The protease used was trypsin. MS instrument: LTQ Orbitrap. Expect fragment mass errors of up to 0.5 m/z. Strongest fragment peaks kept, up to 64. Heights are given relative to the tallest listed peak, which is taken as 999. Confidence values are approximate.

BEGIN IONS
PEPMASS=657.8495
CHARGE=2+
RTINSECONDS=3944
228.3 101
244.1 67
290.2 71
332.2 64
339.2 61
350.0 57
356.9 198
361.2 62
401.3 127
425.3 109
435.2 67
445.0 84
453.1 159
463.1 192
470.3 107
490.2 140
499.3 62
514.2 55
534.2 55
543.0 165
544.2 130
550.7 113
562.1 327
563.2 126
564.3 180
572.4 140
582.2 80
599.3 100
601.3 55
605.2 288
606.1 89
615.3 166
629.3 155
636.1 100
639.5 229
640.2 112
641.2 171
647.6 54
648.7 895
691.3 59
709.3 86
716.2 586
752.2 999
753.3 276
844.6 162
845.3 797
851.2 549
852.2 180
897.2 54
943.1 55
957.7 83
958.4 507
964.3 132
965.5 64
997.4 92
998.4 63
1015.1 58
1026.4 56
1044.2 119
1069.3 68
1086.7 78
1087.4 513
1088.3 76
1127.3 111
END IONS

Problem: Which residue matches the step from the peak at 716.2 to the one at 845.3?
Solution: The observed gap, 129.1, agrees with the residue mass of glutamate (E), 129.0.

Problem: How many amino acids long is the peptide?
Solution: Residue count: 11.

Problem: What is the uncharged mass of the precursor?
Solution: In daltons, 1313.684, from (m/z − 1.00728) × 2.

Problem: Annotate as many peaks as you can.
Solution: 514.2 [y4+], 629.3 [y5+ +D], 716.2 [y6+ +S], 845.3 [y7+ +E], 958.4 [y8+ +L], 1087.4 [y9+ +E], 601.3 [y10++ +N], 356.9 [b3+ +LNE], 339.2 [b3-H2O+], 453.1 [b4-NH3+], 582.2 [b5-NH3+], 897.2 [b8-NH3+], 997.4 [b9-H2O+], 648.7 [precursor-H2O++], 1088.3 [y9+ isotope]

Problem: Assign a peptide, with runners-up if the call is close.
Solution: LNELESDLTFK[+6.0201]
Match confidence: almost certain, 99%

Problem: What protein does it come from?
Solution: Pyridoxal-dependent decarboxylase domain-containing protein 1 (Pdxdc1, Q99K01), residues 552 to 562.

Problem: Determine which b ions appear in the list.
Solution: b3.

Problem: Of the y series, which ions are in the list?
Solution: y4, y5, y6, y7, y8, y9 and y10.

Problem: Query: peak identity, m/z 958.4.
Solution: The peak at m/z 958.4 belongs to y8+, i.e. the last 8 residues (LESDLTFK), charge 1+.